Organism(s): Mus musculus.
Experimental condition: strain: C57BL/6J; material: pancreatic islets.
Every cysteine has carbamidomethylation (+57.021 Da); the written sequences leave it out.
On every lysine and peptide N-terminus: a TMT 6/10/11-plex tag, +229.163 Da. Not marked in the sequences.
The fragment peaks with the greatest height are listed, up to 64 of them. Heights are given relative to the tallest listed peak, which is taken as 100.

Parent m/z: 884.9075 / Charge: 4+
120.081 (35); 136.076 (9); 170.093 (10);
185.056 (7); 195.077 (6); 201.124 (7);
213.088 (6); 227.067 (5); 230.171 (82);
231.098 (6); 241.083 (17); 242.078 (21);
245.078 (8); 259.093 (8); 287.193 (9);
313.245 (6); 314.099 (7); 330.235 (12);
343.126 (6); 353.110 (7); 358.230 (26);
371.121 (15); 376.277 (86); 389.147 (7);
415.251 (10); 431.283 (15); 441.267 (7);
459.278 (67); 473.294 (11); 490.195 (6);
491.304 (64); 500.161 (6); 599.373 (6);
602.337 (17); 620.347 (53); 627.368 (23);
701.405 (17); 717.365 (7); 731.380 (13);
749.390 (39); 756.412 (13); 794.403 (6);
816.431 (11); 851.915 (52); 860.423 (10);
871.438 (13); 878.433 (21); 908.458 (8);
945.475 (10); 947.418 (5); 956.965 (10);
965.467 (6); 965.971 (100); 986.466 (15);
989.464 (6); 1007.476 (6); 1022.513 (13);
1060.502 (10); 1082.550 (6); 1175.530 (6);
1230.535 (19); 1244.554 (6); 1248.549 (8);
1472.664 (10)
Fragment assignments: imm F at 120.081 | int. ED-H2O at 227.067 | tag ion at 230.171 | int. EE-CO at 231.098 | int. EE-H2O at 241.083 | int. ED at 245.078 | int. EE at 259.093 | b1 at 287.193 | a2 at 330.235 | b2 at 358.230 | y1 at 376.277 | a3 at 431.283 | b3-H2O at 441.267 | b3 at 459.278 | y2-H2O at 473.294 | y2 at 491.304 | a5 at 599.373 | y3-H2O at 602.337 | y3 at 620.347 | b5 at 627.368 | int. DKDI at 701.405 | int. DEDK at 717.365 | y4-H2O at 731.380 | y4 at 749.390 | b6 at 756.412 | b11++ at 794.403 | b12++ at 851.915 | b7 at 871.438 | y5 at 878.433 | b13++ at 908.458 | b14-H2O++ at 956.965 | b14++ at 965.971 | b8 at 986.466 | y6-H2O at 989.464 | y6 at 1007.476 | b15++ at 1022.513 | b10 at 1230.535 | y9-H3PO4 at 1248.549
Peptide matches:
1. GATPAEDDEDKDIDLFGS[Phospho]DEEEEDK, probability 0.99
Modifications: phosphorylation on S18 | Molecular formula: C137[13C]12H230N30[15N]3O63P | Calculated monoisotopic mass: 3535.5859 Da | Precursor error: +4.2 ppm | Share of listed intensity explained: 81% | Bonds covered: 19 of 24 | Precursor neutral mass: 3535.601 Da